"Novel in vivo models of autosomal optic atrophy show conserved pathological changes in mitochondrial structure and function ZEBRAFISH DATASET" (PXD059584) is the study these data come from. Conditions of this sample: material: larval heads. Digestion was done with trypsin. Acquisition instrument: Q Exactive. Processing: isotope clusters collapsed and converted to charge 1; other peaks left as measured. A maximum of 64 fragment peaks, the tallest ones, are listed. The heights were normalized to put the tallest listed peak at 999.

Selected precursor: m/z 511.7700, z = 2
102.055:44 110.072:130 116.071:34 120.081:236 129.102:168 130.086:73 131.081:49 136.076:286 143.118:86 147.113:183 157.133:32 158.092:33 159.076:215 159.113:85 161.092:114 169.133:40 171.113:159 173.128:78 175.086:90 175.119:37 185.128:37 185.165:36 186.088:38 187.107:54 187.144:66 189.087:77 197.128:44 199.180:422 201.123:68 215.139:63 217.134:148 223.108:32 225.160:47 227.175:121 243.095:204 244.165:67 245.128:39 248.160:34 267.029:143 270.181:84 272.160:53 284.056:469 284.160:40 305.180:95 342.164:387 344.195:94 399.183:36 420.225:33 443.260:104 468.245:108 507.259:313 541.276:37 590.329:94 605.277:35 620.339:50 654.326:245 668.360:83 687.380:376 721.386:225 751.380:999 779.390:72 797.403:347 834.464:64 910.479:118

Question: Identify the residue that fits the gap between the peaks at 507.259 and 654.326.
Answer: The spacing of 147.067 matches phenylalanine (F), whose residue mass is 147.068.

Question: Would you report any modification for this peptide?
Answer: The answer is yes: oxidation on M8.

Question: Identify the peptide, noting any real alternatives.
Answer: TGLPFGGM[Oxidation]VK
Match probability: 99%

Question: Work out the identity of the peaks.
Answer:
147.113 → y1
507.259 → y5
654.326 → y6
751.380 → y7
159.076 → b2
272.160 → b3
129.102 → y1-H2O
130.086 → y1-NH3
443.260 → y5-CH4SO
590.329 → y6-CH4SO
687.380 → y7-CH4SO
131.081 → a2
244.165 → a3
605.277 → int PFGGM[Oxidation]V
120.081 → immonium F

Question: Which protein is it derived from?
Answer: Anion exchange protein (slc4a1a, Q7ZZJ7), residues 359 to 368.

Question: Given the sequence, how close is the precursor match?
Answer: The calculated m/z comes out at 511.7706, for an error of -1.2 ppm.

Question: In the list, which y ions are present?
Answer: y1, y5, y6 and y7.